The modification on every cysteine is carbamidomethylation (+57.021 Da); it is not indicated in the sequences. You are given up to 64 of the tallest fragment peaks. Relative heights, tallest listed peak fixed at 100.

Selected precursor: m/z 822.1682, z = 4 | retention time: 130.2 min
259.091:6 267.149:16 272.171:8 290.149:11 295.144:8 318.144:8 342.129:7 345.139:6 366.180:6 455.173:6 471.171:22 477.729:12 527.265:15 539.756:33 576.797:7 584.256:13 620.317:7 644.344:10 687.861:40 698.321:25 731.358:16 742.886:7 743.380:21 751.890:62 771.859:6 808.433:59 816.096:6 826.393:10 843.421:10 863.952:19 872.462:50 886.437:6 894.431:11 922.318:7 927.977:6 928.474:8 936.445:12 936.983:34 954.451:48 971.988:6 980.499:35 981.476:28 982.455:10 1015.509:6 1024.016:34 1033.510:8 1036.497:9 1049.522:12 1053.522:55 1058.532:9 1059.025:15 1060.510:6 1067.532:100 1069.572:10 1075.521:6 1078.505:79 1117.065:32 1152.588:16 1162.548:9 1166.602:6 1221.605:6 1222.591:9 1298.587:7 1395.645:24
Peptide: (-17.03)-QTEELNKQVVSSSEQLQSCQAEIIELRR, very strong
Mods: cyclisation to pyroglutamate on the N-terminus
Elemental formula: C136H229N41O51S
Theoretical neutral mass: 3284.6307 Da
Precursor mass error: +4.0 ppm
Backbone bonds with an ion: 15 of 27
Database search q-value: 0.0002
Order taken from the database: Q1-E3, N6-K7, C19-R28
Labelled peaks:
259.09: int(EE)
342.13: b3
345.14: int(SEQ)
471.17: b4
477.73: b8 2+
527.27: b9 2+
576.80: b10 2+
584.26: b5
620.32: b11 2+
644.34: y10 2+
687.86: y11 2+
742.89: y12-H2O 2+
743.38: y12-NH3 2+
751.89: y12 2+
808.43: y13 2+
826.39: b7
863.95: y14-NH3 2+
872.46: y14 2+
927.98: y15-H2O 2+
928.47: y15-NH3 2+
936.45: b8-H2O
936.98: y15 2+
954.45: b8
971.99: y16-NH3 2+
980.50: y16 2+
1015.51: y17-NH3 2+
1024.02: y17 2+
1036.50: b9-NH3
1053.52: b9
1058.53: y18-H2O 2+
1059.03: y18-NH3 2+
1067.53: y18 2+
1117.07: y19 2+
1152.59: b10
1166.60: y20 2+
1221.61: b11-H2O
1222.59: b11-NH3

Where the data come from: Species in the dataset: Homo sapiens and Mus musculus. Digestion of the proteins employed trypsin. Instrument | Q Exactive.